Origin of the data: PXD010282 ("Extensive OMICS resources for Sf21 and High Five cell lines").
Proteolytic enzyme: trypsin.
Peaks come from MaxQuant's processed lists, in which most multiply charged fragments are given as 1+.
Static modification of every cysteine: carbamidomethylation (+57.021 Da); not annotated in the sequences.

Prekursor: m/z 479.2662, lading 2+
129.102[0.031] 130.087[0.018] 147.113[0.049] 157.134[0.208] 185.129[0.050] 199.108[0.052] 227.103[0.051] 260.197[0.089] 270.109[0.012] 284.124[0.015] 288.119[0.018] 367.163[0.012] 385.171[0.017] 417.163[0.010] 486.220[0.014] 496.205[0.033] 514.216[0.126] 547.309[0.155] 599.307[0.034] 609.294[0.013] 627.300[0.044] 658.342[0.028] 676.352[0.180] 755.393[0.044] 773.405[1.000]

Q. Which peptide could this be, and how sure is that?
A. ALPEGTEIK, probability 99%

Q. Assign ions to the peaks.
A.
773.405	y7
157.134	a2
676.352	y6
547.309	y5
514.216	internal PEGTE
260.197	y2
199.108	internal PE-CO
227.103	internal PE
185.129	b2
147.113	y1
627.300	internal PEGTEI
755.393	y7-H2O
129.102	y1-H2O
658.342	y6-H2O
288.119	internal EGT
130.087	y1-NH3
385.171	internal PEGT
284.124	internal PEG
270.109	internal EGT-H2O
417.163	internal EGTE

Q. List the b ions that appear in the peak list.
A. b2.

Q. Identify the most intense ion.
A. The annotation at m/z 773.405 is y7, which stands for the last 7 residues (PEGTEIK), charge 1+.

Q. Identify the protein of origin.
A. Coatomer subunit beta' (LOC118275640, A0A9R0EPI2, Spodoptera frugiperda), residues 333 to 341; number of other genes with the same peptide: 3.